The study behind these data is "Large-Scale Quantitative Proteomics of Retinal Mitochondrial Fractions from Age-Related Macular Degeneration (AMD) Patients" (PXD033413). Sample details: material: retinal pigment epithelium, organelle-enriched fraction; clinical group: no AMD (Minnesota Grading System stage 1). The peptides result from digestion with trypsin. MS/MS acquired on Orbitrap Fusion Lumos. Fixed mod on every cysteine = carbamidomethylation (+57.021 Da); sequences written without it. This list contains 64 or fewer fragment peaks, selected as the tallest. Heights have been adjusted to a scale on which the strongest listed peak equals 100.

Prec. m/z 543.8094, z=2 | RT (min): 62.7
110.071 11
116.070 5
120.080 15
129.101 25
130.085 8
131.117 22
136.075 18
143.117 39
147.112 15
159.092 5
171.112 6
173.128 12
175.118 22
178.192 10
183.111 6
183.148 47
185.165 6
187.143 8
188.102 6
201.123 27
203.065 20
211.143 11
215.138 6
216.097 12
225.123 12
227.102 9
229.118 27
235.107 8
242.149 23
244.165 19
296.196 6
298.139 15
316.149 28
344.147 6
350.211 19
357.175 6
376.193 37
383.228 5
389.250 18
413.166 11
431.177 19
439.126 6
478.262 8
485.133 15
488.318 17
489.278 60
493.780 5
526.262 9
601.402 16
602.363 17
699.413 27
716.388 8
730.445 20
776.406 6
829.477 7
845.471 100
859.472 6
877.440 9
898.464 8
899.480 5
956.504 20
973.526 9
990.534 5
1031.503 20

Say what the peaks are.
y1 = 175.118 | y3 = 389.250 | y4 = 488.318 | y5 = 601.402 | y6 = 730.445 | y7 = 845.471 | y8 = 973.526 | b2 = 242.149 | b3 = 357.175 | y8-NH3 = 956.504 | y8-H2O++ = 478.262 | b2-NH3 = 225.123

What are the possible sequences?
LQDELVTLR
Chance of being right: 99%

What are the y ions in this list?
y1, y3, y4, y5, y6, y7 and y8.

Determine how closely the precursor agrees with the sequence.
The calculated m/z is 543.8113, so the error is -3.5 ppm.

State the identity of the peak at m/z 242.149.
The peak at m/z 242.149 belongs to b2, i.e. the first 2 residues (LQ), charge 1+.